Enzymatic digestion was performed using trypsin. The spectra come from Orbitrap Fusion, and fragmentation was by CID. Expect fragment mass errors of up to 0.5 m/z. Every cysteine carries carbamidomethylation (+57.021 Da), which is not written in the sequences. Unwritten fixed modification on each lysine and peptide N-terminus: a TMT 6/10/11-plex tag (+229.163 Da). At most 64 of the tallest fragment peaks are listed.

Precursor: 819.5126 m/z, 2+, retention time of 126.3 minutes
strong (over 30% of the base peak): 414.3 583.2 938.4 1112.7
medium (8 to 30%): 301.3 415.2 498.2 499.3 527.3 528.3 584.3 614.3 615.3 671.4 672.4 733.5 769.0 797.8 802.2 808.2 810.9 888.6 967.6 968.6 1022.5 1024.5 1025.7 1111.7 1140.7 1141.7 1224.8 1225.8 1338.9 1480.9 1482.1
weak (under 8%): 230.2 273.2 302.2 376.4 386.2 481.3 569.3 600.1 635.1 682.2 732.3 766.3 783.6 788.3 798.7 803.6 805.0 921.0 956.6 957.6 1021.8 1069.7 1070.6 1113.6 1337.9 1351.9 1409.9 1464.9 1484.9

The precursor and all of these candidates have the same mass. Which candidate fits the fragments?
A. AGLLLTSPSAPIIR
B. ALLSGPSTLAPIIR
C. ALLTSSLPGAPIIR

Answer B: ALLSGPSTLAPIIR. Matching b and y ions: 9 for A, 17 for B and 11 for C.

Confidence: firm, 99%
Fragment annotation:
- y4, 498.2
- y5, 569.3
- y7, 783.6
- y9, 967.6
- y10, 1024.5
- y11, 1111.7
- y12, 1224.8
- y13, 1337.9
- b1, 301.3
- b2, 414.3
- b3, 527.3
- b4, 614.3
- b5, 671.4
- b8, 956.6
- b9, 1069.7
- b10, 1140.7
- y4-NH3, 481.3
- b8-H2O, 938.4
- a1, 273.2
- a2, 386.2
- a10, 1112.7
- b4+i, 615.3
- b9+i, 1070.6